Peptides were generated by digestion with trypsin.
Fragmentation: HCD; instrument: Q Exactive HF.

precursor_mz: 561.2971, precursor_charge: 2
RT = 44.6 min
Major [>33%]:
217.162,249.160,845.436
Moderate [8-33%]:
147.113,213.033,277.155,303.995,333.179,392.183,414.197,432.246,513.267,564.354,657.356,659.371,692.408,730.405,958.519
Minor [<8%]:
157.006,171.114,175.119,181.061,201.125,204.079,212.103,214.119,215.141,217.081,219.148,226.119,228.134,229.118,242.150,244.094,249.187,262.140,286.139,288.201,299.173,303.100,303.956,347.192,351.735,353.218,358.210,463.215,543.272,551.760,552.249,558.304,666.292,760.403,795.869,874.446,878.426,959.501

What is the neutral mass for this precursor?
Using (m/z − 1.00728) × 2, the mass is 1120.580 Da.

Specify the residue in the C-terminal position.
K (lysine).

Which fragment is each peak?
  147.113 y1+
  262.140 y2+
  333.179 y3+
  432.246 y4+
  659.371 y6+
  730.405 y7+
  845.436 y8+
  958.519 y9+
  277.155 b2+
  392.183 b3+
  463.215 b4+
  543.272 y5-NH3+
  249.160 a2+
  171.114 internal AV
  201.125 internal LD-CO
  228.134 internal VQ
  229.118 internal LD
  286.139 internal DAV
  299.173 internal AVQ
  414.197 internal DAVQ

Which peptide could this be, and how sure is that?
YLDAVQVADK
Reliability: high

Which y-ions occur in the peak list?
y1, y2, y3, y4, y6, y7, y8 and y9.

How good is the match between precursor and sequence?
+2.9 ppm, based on a calculated m/z of 561.2955.

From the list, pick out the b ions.
b2, b3 and b4.